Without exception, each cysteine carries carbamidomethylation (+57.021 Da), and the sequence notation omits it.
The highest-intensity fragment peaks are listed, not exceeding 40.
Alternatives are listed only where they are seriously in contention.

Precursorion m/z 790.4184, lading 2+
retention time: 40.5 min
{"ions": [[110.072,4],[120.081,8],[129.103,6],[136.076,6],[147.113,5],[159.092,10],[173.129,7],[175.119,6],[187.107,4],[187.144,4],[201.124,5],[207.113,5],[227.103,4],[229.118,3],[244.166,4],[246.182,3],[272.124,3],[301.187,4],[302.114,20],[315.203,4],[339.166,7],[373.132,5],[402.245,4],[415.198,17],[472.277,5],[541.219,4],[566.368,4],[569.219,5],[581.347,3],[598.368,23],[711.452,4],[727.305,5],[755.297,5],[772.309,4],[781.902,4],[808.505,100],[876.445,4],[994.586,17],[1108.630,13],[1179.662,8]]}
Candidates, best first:
  VDGEANWPLPVNIR, probability 99%
Mods: none
Calculated monoisotopic mass: 1578.8154 Da
Intensity explained: 59%
Bonds covered: 9 of 13
From protein: DNA-directed RNA polymerase II subunit RPB1 (RPO21, P04050)
Taxon: Saccharomyces cerevisiae
Precursor neutral mass: 1578.822 Da
Peptide ends: one end was not made by the enzyme
Residues whose order the peaks leave open: V1-G3, P10-V11, N12-I13
Matched peaks: 159.09: imm W; 175.12: y1; 187.11: a2; 272.12: b3; 402.25: y3; 569.22: b6-17; 581.35: y5-17; 598.37: y5; 711.45: y6; 755.30: b7-17; 781.90: precursor-17^2; 808.51: y7; 994.59: y8; 1108.63: y9; 1179.66: y10

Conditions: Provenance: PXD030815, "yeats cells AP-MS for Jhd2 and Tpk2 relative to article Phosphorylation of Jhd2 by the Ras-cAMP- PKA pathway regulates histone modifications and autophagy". Sample: Saccharomyces cerevisiae. Protease used: trypsin. Measured on Q Exactive HF (HCD).